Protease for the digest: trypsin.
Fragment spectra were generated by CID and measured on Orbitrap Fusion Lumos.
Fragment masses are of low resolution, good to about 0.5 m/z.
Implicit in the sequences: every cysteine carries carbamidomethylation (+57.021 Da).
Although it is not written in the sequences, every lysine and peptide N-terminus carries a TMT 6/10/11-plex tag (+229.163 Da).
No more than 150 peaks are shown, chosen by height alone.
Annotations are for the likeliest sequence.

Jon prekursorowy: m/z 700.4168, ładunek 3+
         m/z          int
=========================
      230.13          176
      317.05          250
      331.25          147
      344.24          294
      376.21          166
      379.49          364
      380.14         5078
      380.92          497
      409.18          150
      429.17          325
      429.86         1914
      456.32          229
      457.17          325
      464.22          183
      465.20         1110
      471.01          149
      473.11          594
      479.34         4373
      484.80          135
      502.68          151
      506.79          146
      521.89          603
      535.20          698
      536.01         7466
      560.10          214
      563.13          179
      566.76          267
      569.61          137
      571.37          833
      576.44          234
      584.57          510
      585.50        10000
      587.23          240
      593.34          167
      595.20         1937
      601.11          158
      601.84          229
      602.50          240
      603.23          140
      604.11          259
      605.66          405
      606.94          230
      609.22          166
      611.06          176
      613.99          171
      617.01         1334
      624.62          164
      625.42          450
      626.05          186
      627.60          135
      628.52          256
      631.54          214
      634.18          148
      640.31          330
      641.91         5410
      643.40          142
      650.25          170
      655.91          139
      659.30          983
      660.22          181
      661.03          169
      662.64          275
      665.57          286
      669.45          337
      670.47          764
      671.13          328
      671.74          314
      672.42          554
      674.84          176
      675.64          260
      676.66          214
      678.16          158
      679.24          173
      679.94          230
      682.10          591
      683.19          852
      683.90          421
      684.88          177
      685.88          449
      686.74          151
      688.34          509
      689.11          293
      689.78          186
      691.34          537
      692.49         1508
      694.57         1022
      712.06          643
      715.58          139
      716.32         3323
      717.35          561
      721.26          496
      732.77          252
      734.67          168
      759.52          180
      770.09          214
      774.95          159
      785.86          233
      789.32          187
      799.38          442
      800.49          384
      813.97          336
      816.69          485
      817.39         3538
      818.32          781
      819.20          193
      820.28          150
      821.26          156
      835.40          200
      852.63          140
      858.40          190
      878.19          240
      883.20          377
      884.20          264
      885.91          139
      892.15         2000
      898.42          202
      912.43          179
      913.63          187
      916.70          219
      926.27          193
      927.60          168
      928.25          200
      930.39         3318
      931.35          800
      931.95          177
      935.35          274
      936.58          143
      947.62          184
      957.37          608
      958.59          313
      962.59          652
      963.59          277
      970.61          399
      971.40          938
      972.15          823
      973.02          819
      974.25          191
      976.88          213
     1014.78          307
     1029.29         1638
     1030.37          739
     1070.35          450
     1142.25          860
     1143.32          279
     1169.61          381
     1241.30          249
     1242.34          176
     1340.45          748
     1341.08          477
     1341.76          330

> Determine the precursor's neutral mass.
Multiplying (m/z − 1.00728) by 3 gives a neutral mass of 2098.229 Da.

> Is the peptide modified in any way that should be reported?
Nope.

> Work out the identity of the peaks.
y4+ (317.05) | y5+ (473.11) | y6+ (659.30) | y7+ (716.32) | y8+ (817.39) | y9+ (930.39) | b3++ (380.14) | b4++ (429.86) | b5++ (479.34) | b6++ (536.01) | b7++ (585.50) | b8++ (641.91) | b9++ (692.49) | b11++ (813.97) | b12++ (892.15) | b12+++ (595.20) | precursor-H2O+++ (694.57) | y6+ isotope (660.22) | y7+ isotope (717.35) | y8+ isotope (818.32) | y9+ isotope (931.35)

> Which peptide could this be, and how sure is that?
KGDVVIVLTGWRPGSG
P(correct): 99%
Could also be: none